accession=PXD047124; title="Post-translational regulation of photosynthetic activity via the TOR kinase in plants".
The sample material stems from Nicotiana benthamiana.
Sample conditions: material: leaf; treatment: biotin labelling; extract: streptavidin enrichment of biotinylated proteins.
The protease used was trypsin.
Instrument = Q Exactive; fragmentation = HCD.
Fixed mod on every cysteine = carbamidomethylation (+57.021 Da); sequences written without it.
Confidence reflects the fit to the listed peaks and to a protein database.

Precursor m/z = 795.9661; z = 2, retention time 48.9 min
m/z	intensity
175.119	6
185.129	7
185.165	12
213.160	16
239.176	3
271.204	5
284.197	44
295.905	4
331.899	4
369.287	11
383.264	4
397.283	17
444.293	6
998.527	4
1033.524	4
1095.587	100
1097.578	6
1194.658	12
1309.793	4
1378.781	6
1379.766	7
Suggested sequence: LVALVPYYIDLVGR
Reliability: 99%
Elemental formula: C77H123N17O19
Calculated monoisotopic mass: 1589.9181 Da
Precursor mass error: -0.3 ppm
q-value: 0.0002
Interpreted peaks:
175.12	y1
185.13	internal AL
185.17	a2
213.16	b2
284.20	b3
369.29	a4
383.26	internal VALV
397.28	b4
444.29	y4
998.53	y8
1095.59	y9
1194.66	y10
1378.78	y12